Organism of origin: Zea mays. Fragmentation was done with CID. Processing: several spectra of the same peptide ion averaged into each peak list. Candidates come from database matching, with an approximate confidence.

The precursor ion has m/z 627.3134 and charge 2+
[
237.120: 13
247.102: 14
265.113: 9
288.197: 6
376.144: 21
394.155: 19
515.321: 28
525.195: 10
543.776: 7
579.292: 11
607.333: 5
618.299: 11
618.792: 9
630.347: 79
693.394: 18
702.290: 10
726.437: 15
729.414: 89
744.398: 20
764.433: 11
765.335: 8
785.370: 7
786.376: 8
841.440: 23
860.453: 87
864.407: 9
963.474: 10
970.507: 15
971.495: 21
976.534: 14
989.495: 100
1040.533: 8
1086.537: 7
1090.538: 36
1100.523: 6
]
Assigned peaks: y2 288.197; y4 515.321; y5 630.347; y6 729.414; y7 860.453; y8 989.495; y9 1090.538; b2 265.113; b3 394.155; b4 525.195; b2-18 247.102; b3-18 376.144; a2 237.120; prec-18^2+ 618.299; prec-17^2+ 618.792
Peptide call: YTEMVDNIIR (secure)
Chemical formula: C54H88N14O18S; Calculated mass: 1252.6122 Da